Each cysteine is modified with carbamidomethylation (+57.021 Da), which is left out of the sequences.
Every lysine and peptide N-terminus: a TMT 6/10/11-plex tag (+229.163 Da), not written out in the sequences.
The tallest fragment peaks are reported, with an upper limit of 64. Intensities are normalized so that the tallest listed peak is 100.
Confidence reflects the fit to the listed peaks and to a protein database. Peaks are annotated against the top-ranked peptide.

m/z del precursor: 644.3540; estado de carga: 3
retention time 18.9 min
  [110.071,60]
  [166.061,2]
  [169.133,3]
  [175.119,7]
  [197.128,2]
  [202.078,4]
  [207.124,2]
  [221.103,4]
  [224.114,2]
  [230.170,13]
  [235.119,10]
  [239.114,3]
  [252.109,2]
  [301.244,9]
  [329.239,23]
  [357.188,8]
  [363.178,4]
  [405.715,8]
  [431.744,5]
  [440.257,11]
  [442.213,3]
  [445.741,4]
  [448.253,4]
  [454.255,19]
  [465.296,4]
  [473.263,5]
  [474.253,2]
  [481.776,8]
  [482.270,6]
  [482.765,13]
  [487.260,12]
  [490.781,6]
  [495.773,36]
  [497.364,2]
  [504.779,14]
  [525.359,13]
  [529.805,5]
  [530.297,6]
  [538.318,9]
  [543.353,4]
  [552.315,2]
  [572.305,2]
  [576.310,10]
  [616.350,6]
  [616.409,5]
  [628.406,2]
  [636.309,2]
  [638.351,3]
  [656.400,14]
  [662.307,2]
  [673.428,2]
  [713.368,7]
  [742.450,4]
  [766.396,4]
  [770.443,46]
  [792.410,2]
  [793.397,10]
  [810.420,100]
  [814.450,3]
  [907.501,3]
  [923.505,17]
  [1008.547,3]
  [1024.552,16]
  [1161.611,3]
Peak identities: 810.420 y_7+; 110.071 imm(H); 770.443 b_5+; 495.773 b_7-H2O++; 329.239 b_1+; 454.255 b_6++; 923.505 y_8+; 1024.552 y_9+; 656.400 b_4+; 504.779 b_7++; 525.359 b_3+; 230.170 tag ion; 793.397 y_7-NH3+; 235.119 int PH; 576.310 y_5+; 301.244 a_1+; 405.715 y_7++; 357.188 y_6++; 713.368 y_6+; 175.119 y_1+; 448.253 y_4+; 445.741 b_6-NH3++; 742.450 a_5+; 221.103 int HT-H2O; 363.178 int PHQ; 239.114 int HT; 638.351 precursor-H2O+++; 442.213 int PVMN; 1008.547 b_7+; 907.501 b_6+; 1161.611 y_10+; 169.133 int PV-CO; 252.109 int NH; 628.406 a_4+; 197.128 int PV; 552.315 b_8-H2O++; 207.124 int PH-CO; 636.309 int PHQTTA; 792.410 y_7-H2O+; 497.364 a_3+; 572.305 y_10-H2O++; 224.114 int NH-CO
Best candidate: VPVMNHTIPHQTTAR (confidence 99%)
Modifications: only the fixed ones
Chemical formula: C81[13C]4H140N25[15N]O23S
Matched intensity: 80%
Backbone bonds with an ion: 11 of 14
Neutral mass: 1930.040 Da

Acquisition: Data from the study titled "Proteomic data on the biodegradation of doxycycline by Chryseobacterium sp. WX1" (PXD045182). Organism(s): Chryseobacterium sp. P567. Sample conditions: strain: WX1; material: cells; time: 24 h; medium: doxycycline degradation medium. Digestion of the proteins employed trypsin. Spectra from Orbitrap Exploris 480, fragmentation method HCD.